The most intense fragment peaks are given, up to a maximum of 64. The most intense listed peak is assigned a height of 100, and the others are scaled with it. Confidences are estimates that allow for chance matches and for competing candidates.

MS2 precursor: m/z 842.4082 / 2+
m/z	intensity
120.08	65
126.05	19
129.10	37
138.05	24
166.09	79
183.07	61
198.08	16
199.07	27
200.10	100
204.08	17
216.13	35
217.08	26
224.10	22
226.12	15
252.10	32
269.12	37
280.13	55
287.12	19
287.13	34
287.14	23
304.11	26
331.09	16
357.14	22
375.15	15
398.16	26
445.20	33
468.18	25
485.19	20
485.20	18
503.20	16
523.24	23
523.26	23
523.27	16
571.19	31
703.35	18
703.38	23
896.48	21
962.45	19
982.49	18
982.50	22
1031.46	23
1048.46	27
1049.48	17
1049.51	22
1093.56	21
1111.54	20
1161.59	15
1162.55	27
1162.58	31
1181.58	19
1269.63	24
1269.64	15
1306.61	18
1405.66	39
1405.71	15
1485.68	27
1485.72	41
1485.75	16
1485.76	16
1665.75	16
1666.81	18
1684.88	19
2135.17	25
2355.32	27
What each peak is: 166.09: y1 +F; 280.13: y3 +GG; 523.26: y6 +SGV; 982.50: y10; 1181.58: y12 +AQ; 200.10: b2 +AQ; 287.13: b3 +S; 503.20: b5 +ES; 1048.46: b10; 1093.56: y11-NH3; 183.07: b2-NH3; 269.12: b3-H2O; 398.16: b4-H2O; 485.20: b5-H2O; 1031.46: b10-NH3; 304.11: internal SES; 375.15: internal SESA; 120.08: imm(F); 1049.48: b10 isotope
Proposed peptides:
* AQSESAQSKMLSGVGGF, 99%
Intensity explained: 40%; Cleavages seen: 8 of 16; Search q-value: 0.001; Protein: HLA class II histocompatibility antigen, DR beta 5 chain (HLA-DRB5, Q30154); Location: 219-235; Organism: Homo sapiens; Precursor neutral mass: 1682.802 Da; Stretches of unproven order: A1-Q2, E4-S5, A6-Q7, S8-M10, S12-V14

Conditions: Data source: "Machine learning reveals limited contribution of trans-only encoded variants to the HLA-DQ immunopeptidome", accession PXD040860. The material is from Homo sapiens. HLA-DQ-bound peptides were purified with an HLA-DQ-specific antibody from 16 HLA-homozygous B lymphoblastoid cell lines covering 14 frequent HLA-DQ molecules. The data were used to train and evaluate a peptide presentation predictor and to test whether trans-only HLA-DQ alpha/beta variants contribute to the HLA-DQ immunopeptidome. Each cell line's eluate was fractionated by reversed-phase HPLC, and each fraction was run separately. Experimental condition: run type: fraction series; strain: IHW09013; material: HLA-homozygous B lymphoblastoid cells; medium: RPMI with 15% fetal bovine serum and sodium pyruvate; extract: HLA-DQ-bound peptides (SPVL3 antibody affinity eluate); fraction: RP-HPLC fraction 22. These peptides were analyzed without prior protease digestion. Mass spectrometer used: TripleTOF 5600.